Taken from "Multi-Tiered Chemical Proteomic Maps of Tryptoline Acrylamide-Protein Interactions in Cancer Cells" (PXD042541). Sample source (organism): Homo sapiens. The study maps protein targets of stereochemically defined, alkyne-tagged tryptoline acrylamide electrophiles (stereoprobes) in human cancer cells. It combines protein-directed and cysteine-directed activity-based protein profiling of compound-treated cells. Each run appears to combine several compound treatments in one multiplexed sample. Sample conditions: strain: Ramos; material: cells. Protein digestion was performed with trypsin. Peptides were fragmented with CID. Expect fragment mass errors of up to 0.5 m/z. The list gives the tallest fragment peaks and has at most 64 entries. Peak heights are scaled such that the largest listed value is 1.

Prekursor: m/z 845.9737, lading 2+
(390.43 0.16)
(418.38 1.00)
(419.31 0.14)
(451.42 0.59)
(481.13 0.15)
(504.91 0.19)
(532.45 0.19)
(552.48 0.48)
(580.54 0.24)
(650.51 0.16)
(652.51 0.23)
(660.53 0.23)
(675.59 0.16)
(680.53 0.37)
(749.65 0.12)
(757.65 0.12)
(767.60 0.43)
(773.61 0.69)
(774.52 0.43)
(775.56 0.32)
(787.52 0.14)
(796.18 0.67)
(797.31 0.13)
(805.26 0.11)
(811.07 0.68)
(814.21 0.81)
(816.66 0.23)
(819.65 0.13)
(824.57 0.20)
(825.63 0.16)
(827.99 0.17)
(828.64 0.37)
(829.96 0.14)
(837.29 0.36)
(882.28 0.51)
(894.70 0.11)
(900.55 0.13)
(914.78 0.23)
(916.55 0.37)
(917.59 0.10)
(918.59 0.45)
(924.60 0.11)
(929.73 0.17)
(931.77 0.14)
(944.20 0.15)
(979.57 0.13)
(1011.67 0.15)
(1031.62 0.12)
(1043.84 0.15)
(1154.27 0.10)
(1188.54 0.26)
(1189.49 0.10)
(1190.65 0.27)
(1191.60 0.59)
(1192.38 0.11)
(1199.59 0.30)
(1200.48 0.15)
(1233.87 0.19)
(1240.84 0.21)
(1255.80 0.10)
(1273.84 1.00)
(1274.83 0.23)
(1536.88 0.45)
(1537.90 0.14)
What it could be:
1. (+304.21)-INQLC(+47.98)SQTK(+304.21) (strong)
PTMs: a TMTpro tag on the N-terminus, trioxidation on C5 and a TMTpro tag on K9
Molecular formula: C58[13C]14H125N15[15N]4O24S
Theoretical neutral mass: 1689.9217 Da
Mass error: +6.6 ppm
Cleavages seen: 8 of 8
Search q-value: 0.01
Taxon: Homo sapiens
Neutral mass: 1689.933 Da
Assignments:
- a1, 390.43
- b1, 418.38
- b1 13C, 419.31
- y1, 451.42
- b2, 532.45
- y2, 552.48
- y7²⁺, 580.54
- b3, 660.53
- y3, 680.53
- y4, 767.60
- b4, 773.61
- b4 13C, 774.52
- precursor-H2O²⁺, 837.29
- y5-H2O, 900.55
- y5, 918.59
- b5, 924.60
- b6, 1011.67
- y6, 1031.62
- b8, 1240.84
- y8, 1273.84
- y8 13C, 1274.83